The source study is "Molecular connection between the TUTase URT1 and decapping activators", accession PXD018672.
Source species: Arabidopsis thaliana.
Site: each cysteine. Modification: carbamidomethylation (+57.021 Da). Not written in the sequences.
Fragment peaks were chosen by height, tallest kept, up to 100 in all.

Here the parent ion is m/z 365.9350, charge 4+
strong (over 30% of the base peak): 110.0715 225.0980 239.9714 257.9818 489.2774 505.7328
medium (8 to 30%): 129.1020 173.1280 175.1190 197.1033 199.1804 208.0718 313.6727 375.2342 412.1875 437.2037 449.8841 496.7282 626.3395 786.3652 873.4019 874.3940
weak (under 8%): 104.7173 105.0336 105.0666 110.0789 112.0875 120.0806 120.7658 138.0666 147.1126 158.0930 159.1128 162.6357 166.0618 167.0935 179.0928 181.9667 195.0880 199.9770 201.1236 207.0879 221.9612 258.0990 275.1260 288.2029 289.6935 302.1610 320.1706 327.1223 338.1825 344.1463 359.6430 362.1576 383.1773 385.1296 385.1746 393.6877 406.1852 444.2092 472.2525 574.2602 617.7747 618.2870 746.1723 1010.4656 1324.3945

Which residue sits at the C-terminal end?
The residue is arginine (R).

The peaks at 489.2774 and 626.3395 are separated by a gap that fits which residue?
The gap is 137.0621, which matches histidine (H), residue mass 137.0589.

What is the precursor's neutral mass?
Computed: 1459.711 Da. Method: (m/z − 1.00728) × 4.

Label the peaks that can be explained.
110.0715 [immonium H] | 112.0875 [immonium R-NH3] | 158.0930 [y1-NH3] | 173.1280 [internal-LS-CO] | 175.1190 [y1] | 197.1033 [internal-SH-CO] | 199.1804 [a2] | 201.1236 [internal-LS] | 207.0879 [internal-SH-H2O] | 225.0980 [internal-SH] | 275.1260 [internal-HH] | 288.2029 [y2] | 313.6727 [y5²⁺] | 338.1825 [b6²⁺] | 344.1463 [internal-SHH-H2O] | 362.1576 [internal-SHH] | 375.2342 [y3] | 383.1773 [y9³⁺] | 385.1296 [internal-HSC] | 385.1746 [y6-NH3²⁺] | 393.6877 [y6²⁺] | 412.1875 [y10³⁺] | 437.2037 [y7²⁺] | 449.8841 [y11³⁺] | 472.2525 [y4-NH3] | 489.2774 [y4] | 496.7282 [y8-H2O²⁺] | 505.7328 [y8²⁺] | 574.2602 [y9²⁺] | 617.7747 [y10²⁺] | 618.2870 [y10²⁺ M+1] | 626.3395 [y5] | 786.3652 [y6] | 873.4019 [y7] | 874.3940 [y7 M+1] | 1010.4656 [y8]

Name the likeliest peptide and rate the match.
{"ILSHHSCHNSIR": "firm, 99%"}

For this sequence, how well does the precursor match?
The theoretical m/z is 365.9348, which gives an error of +0.4 ppm.

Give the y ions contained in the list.
y1, y2, y3, y4, y5, y6, y7, y8, y9, y10 and y11.

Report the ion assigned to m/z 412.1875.
At m/z 412.1875 the ion is y10³⁺, which denotes the last 10 residues (SHHSCHNSIR), charge 3+.